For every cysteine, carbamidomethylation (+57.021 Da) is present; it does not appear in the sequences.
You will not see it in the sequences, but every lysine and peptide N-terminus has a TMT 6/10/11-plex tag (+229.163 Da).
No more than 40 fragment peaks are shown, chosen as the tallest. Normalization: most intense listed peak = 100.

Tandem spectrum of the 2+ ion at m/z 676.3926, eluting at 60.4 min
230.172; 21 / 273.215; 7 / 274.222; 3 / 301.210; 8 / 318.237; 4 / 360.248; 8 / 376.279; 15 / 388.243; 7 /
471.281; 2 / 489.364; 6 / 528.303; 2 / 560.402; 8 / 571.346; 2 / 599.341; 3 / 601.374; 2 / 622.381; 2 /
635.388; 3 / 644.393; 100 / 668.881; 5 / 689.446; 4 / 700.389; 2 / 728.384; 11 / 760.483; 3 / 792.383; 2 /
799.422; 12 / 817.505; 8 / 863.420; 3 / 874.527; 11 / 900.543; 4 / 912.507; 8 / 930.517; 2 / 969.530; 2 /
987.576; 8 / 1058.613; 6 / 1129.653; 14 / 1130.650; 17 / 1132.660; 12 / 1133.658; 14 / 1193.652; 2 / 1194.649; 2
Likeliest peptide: ASM[Oxidation]GAEAIK (99%)
Modifications: oxidation on M3
Chemical formula: C52[13C]8H104N12[15N]2O18S
Mass error: +9.1 ppm
Cleavages seen: 8 of 8
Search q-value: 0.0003
Protein's organism: Desulfitobacterium hafniense
Observed mass: 1350.771 Da
Order taken from the database: none
Peak labels: tag ion 230.172, a(1) 273.215, b(1) 301.210, a(2) 360.248, y(1) 376.279, b(2) 388.243, b(3)-64 471.281, y(2) 489.364, b(4)-64 528.303, y(3) 560.402, b(5)-64 599.341, prec-64^2 644.393, y(4) 689.446, b(6)-64 728.384, y(5) 760.483, b(6) 792.383, b(7)-64 799.422, y(6) 817.505, b(7) 863.420, y(7)-64 900.543, b(8)-64 912.507, y(8)-64 987.576

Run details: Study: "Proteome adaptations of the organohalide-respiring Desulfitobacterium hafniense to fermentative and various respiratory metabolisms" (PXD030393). The sample is from Desulfitobacterium hafniense DCB-2. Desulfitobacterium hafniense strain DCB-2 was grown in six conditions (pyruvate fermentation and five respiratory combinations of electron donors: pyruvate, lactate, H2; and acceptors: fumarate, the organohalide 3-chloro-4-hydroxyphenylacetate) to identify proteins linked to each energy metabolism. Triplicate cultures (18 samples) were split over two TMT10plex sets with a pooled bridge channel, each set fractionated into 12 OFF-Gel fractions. Experimental condition: strain: DCB-2; material: cells; extract: OFF-Gel peptide fraction; fraction: 05. Protein cleavage by trypsin. Instrument: Orbitrap Fusion Lumos; fragmentation: HCD.